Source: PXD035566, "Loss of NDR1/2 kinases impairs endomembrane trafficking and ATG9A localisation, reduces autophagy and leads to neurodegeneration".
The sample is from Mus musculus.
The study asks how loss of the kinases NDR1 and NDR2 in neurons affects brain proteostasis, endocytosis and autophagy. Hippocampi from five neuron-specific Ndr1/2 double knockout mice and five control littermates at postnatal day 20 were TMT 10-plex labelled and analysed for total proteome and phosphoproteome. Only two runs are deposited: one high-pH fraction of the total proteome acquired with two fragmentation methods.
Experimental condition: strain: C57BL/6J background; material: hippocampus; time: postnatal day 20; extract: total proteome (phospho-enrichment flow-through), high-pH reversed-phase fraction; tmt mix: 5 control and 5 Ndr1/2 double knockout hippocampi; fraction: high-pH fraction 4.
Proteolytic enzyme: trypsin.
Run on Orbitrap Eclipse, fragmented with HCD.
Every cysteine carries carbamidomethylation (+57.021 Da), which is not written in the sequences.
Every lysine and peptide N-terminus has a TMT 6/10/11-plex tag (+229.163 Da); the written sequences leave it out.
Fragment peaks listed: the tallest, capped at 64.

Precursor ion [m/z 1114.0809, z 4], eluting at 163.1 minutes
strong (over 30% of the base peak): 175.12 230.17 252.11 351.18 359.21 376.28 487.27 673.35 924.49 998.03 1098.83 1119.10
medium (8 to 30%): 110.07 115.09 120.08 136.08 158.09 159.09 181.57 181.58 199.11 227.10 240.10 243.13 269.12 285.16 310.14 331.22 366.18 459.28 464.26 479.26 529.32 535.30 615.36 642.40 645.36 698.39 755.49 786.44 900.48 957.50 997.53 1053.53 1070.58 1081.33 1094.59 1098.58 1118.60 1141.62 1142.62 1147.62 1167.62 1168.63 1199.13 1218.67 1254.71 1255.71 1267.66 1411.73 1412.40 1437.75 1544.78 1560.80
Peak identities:
mz,ion
230.17,cleaved tag
175.12,y1
487.27,b2
924.49,y9-CH4SO
359.21,b1
1119.10,b17^2+i
673.35,b3
957.50,b6
645.36,a3
331.22,a1
1142.62,b8+i
698.39,y7-CH4SO
786.44,b4
1141.62,b8
1118.60,b17^2
900.48,b5
1070.58,b7
158.09,y1-NH3
997.53,b15^2
120.08,F immonium
285.16,internal LNG
459.28,a2
1053.53,y10-CH4SO
1267.66,y12-CH4SO
1255.71,b9+i
159.09,W immonium
1254.71,b9
615.36,y6
First choice: EQWLNGLALPERLEDLEVVQQRFETLEPEM(ox)NALAAR - 90%
PTMs: oxidation on M30; Molecular formula: C193[13C]4H315N52[15N]O62S; Error: -0.1 ppm; Bond coverage: 13 of 35; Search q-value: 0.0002; Source protein: Spectrin beta chain (Sptbn2, Q68FG2); Residues: 872-907; Organism: Mus musculus; Observed mass: 4452.294 Da